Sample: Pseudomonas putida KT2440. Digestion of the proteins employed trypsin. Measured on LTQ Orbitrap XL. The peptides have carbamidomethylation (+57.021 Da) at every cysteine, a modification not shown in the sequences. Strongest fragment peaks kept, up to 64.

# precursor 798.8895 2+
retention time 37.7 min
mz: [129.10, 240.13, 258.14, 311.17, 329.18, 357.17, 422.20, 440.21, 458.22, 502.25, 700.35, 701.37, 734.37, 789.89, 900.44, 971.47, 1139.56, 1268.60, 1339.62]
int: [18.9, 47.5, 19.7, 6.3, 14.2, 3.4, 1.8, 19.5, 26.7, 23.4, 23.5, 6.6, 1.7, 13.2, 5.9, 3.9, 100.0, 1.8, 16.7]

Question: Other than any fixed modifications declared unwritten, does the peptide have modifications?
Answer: No, none to report.

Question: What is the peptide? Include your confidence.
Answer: EKAEPAAAEPTPEEK - confident, 99%

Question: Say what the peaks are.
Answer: 502.25 -> y4, 700.35 -> y6, 900.44 -> y8, 971.47 -> y9, 1139.56 -> y11, 1268.60 -> y12, 1339.62 -> y13, 734.37 -> y14++, 258.14 -> b2, 329.18 -> b3, 458.22 -> b4, 129.10 -> y1-H2O, 240.13 -> b2-H2O, 311.17 -> b3-H2O, 440.21 -> b4-H2O, 789.89 -> precursor-H2O++